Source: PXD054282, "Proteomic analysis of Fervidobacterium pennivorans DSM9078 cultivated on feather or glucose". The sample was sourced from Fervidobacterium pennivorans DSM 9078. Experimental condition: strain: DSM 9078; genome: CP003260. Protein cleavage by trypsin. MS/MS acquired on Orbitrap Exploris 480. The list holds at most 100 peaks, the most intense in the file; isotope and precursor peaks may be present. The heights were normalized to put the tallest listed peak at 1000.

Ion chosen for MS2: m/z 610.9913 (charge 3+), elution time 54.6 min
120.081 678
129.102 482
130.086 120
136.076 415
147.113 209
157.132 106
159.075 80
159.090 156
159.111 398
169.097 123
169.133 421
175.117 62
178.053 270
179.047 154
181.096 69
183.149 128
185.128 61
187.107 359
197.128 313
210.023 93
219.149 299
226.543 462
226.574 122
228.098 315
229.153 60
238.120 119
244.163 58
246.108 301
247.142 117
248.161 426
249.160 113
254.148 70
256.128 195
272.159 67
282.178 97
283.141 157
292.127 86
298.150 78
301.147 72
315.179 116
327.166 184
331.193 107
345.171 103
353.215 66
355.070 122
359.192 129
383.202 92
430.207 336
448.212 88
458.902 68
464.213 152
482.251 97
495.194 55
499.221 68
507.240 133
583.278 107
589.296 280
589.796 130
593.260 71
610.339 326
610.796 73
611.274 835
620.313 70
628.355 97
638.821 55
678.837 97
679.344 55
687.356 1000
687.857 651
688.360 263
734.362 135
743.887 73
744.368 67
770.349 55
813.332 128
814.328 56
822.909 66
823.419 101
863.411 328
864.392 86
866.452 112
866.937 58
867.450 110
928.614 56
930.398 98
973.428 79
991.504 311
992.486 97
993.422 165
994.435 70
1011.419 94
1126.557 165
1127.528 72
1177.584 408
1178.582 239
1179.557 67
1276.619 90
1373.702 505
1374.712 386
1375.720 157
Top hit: VSSAIPVWKENLGSDTK - almost certain, 99%
Elemental formula: C81H131N21O27 | Theoretical neutral mass: 1829.9523 Da | Backbone bonds with an ion: 12 of 16 | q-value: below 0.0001 | Observed mass: 1829.952 Da | Order not fixed by the main ion series: S3-A4, N11-L12, G13-D15
Matched peaks: 687.356 (y12²⁺); 687.857 (y12²⁺+i); 1373.702 (y12); 129.102 (y1-H2O); 248.161 (y2); 1177.584 (y10); 159.111 (a2); 1374.712 (y12+i); 187.107 (b2); 863.411 (y8); 228.098 (int SSA-H2O); 991.504 (y9); 246.108 (int SSA); 589.296 (y10²⁺); 688.360 (y12²⁺+2i); 1178.582 (y10+i); 147.113 (y1); 256.128 (b3-H2O); 327.166 (b4-H2O); 1375.720 (y12+2i); 159.090 (W immonium); 734.362 (y7); 507.240 (y5); 589.796 (y10²⁺+i); 359.192 (int SSAI); 169.097 (b2-H2O); 130.086 (y1-NH3); 866.452 (y16²⁺); 345.171 (b4); 678.837 (y12-NH3²⁺); 743.887 (y13²⁺); 254.148 (int SAI-H2O); 272.159 (int SAI); 638.821 (y11²⁺); 679.344 (y12-NH3²⁺+i)